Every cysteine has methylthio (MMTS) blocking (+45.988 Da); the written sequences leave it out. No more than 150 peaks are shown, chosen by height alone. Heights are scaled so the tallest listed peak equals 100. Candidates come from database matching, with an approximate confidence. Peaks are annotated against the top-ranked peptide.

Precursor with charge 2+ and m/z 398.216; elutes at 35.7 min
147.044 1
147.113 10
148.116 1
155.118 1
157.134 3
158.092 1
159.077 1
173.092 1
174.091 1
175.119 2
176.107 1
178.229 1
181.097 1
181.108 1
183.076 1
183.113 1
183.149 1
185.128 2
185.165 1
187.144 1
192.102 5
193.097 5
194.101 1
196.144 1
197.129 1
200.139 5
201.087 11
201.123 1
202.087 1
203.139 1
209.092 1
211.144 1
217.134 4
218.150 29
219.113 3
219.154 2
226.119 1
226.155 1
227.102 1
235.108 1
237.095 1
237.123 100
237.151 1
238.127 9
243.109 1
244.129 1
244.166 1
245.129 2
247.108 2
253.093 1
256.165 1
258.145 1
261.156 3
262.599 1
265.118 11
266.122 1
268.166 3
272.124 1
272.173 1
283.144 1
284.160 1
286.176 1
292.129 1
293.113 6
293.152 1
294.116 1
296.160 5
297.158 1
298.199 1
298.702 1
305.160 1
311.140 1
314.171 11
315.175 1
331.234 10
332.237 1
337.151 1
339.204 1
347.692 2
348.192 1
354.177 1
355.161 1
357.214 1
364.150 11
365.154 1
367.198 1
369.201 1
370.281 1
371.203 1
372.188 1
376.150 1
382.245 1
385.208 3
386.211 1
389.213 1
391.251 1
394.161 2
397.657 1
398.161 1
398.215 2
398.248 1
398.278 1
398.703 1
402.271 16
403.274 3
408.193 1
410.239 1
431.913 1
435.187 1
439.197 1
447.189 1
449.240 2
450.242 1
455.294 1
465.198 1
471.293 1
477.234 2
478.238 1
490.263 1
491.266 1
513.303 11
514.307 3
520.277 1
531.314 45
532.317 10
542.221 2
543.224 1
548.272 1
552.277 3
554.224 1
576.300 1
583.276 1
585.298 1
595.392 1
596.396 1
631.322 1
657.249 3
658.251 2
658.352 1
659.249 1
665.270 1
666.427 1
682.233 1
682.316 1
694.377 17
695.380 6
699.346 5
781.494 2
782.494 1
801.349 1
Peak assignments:
y1 147.113
y1 M+1 148.116
internal-AI-CO 157.134
internal-EA-CO 173.092
internal-EA-H2O 183.076
internal-AI 185.128
y2-H2O 200.139
internal-EA 201.087
y2-NH3 201.123
y2 218.150
y2 M+1 219.154
a2 237.123
a2 M+1 238.127
b2-H2O 247.108
internal-AIA 256.165
b2 265.118
b2 M+1 266.122
internal-YE 293.113
internal-YE M+1 294.116
internal-EAI-H2O 296.160
internal-EAI 314.171
internal-EAI M+1 315.175
y3 331.234
y3 M+1 332.237
y6^2+ 347.692
y6^2+ M+1 348.192
internal-YEA 364.150
internal-YEA M+1 365.154
b3-H2O 376.150
internal-EAIA 385.208
internal-EAIA M+1 386.211
precursor-H2O^2+ 389.213
b3 394.161
precursor^2+ 398.215
y4 402.271
y4 M+1 403.274
b4-H2O 447.189
b4 465.198
internal-YEAI 477.234
internal-YEAI M+1 478.238
y5-H2O 513.303
y5-H2O M+1 514.307
y5 531.314
y5 M+1 532.317
y6 694.377
y6 M+1 695.380
Leading candidate: TYEAIAK
Reliability: very strong, 99%
Close rivals: none in contention
Mods: none
Monoisotopic mass: 794.4174 Da
Matched intensity: 78%
Protein's organism: Mus musculus

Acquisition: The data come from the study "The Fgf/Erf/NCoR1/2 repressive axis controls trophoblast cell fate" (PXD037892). Organism of origin: Mus musculus. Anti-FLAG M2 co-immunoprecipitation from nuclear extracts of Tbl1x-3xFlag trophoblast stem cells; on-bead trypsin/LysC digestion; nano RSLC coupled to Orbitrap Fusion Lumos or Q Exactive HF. Protease for the digest: trypsin. Fragmentation used: HCD.